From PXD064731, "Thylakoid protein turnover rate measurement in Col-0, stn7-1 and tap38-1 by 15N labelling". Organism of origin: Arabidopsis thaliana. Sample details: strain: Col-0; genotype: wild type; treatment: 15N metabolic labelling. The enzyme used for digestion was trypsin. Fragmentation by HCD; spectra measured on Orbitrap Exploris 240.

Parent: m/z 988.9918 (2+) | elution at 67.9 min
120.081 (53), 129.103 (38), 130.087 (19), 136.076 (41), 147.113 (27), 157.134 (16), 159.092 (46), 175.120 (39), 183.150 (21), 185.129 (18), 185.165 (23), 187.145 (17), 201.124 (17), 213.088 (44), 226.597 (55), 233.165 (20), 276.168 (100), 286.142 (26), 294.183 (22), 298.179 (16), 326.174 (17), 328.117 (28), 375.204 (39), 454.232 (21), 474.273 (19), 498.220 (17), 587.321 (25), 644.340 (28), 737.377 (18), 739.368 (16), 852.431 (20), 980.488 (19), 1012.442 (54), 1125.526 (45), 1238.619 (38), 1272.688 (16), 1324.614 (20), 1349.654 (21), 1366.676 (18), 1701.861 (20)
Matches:
1. VADPDIQLIC(cam)DDTNIFK, 0.99
Mods: carbamidomethylation on C10
Elemental formula: C86H137N21O30S
Precursor error: +6.5 ppm
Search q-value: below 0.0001
Observed mass: 1975.969 Da
Residues the ladder does not order: V1-D3, P4-D5, C10-D11, D12-I15
Annotation:
ion	m/z
y1	147.113
y2	294.183
y6	737.377
y8	1012.442
y9	1125.526
y10	1238.619
y11	1366.676
b3	286.142
b5	498.220
b7	739.368
y1-H2O	129.103
y1-NH3	130.087
y11-NH3	1349.654
precursor-NH3^2	980.488
internal PDI	326.174
internal DPD	328.117
internal NIF	375.204
internal PDIQ	454.232
Imm-F	120.081